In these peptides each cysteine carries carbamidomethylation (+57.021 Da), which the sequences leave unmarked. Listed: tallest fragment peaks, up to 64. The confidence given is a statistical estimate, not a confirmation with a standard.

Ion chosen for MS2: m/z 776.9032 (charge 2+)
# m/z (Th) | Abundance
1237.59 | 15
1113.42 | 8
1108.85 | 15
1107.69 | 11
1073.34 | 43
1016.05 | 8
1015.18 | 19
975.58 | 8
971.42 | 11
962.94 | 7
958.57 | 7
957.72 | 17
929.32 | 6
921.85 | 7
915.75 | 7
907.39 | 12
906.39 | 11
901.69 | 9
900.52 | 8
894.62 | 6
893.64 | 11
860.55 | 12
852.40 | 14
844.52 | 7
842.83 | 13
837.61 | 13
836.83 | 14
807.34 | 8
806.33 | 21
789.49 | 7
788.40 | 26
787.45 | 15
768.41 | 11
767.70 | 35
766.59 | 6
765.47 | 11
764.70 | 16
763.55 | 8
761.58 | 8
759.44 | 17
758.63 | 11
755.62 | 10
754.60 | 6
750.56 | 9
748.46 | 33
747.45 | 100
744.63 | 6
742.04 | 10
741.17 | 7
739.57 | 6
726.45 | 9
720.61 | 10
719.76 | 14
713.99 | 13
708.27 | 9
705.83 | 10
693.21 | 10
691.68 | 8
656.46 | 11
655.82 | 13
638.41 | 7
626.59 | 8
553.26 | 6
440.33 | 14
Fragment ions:
440.33 → y4+
553.26 → y5+
693.21 → b6+
726.45 → y13++
747.45 → y7+
748.46 → y7+ isotope
767.70 → prec-H2O++
788.40 → b7-H2O+
789.49 → b7-H2O+ isotope
806.33 → b7+
807.34 → b7+ isotope
860.55 → y8+
975.58 → y9+
1113.42 → b10+
Plausible peptides:
  TPTDYDLPPLPAPR (90%)
Modified residues: none
Error: -0.9 ppm
Matched intensity: 35%
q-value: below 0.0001
Observed mass: 1551.792 Da
Order taken from the database: P2-Y5, P11-R14

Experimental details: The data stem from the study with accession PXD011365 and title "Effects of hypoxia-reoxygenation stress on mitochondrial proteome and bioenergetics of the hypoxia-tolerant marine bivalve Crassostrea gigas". Sample species: Magallana gigas. Experimental condition: material: gill mitochondria; extract: phosphoprotein-enriched mitochondrial proteins. Digestion protease: trypsin. Fragment m/z values are accurate only to about 0.5.